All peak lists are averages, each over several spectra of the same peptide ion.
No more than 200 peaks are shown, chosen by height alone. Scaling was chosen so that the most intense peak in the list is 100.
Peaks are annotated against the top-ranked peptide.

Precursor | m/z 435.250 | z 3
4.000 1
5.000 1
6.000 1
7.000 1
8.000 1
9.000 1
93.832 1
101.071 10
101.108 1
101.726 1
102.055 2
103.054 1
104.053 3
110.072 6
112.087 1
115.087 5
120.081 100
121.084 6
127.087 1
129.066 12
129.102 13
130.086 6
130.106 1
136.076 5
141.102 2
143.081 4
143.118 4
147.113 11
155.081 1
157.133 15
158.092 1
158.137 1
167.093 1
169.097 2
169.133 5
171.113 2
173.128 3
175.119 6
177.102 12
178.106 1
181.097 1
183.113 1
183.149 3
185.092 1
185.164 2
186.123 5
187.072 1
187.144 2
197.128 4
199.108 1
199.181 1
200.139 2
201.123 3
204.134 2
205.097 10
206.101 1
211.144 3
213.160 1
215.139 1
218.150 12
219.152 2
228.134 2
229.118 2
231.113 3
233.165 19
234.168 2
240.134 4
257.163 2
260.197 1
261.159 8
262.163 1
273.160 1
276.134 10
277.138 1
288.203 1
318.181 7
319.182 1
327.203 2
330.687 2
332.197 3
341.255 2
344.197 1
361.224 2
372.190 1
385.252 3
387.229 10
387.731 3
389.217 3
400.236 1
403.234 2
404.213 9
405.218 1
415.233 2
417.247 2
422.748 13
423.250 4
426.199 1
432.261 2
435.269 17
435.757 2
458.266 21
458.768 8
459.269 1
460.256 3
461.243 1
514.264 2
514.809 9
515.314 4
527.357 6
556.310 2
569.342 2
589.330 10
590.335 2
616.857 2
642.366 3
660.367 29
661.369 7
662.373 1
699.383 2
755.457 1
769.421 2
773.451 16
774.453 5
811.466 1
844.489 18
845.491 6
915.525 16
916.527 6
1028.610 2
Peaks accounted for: 101.071 a2, 101.108 K immonium, 102.055 E immonium, 115.087 int(AA-CO), 120.081 F immonium, 121.084 F immonium isotope, 129.066 b2, 129.102 y1-H2O, 130.086 y1-NH3, 130.106 y1-H2O isotope, 143.081 int(AA), 147.113 y1, 177.102 int(GF-CO), 178.106 int(GF-CO) isotope, 187.072 int(GE), 200.139 y2-H2O, 201.123 y2-NH3, 205.097 int(GF), 206.101 int(GF) isotope, 218.150 y2, 219.152 y2 isotope, 233.165 int(FL-CO), 234.168 int(FL-CO) isotope, 257.163 int(AK(cam)), 261.159 int(FL), 262.163 int(FL) isotope, 276.134 b3, 277.138 b3 isotope, 318.181 int(GFL), 319.182 int(GFL) isotope, 327.203 int(AAIA), 330.687 y6++, 332.197 int(FLA), 361.224 a4, 372.190 int(K(cam)GE), 387.229 y7++, 387.731 y7++ isotope, 389.217 b4, 403.234 int(FLAA), 404.213 y4, 405.218 y4 isotope, 422.748 y8++, 423.250 y8++ isotope, 432.261 a5, 458.266 y9++, 458.768 y9++ isotope, 459.269 y9++ 2nd isotope, 460.256 b5, 514.809 y10++, 515.314 y10++ isotope, 589.330 y5, 590.335 y5 isotope, 616.857 y12++, 660.367 y6, 661.369 y6 isotope, 662.373 y6 2nd isotope, 773.451 y7, 774.453 y7 isotope, 844.489 y8, 845.491 y8 isotope, 915.525 y9, 916.527 y9 isotope, 1028.610 y10
Possible peptides:
  AGFLAAIAK(cam)GEAK: high, 85%
  AGFLAAIAKGE(cam)AK: very low, 15%
The doubt is over which residue is modified.
Elemental formula: C59H98N16O17; Protein's organism: Escherichia coli

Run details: Sample species: Escherichia coli. MS2 fragmentation method: HCD.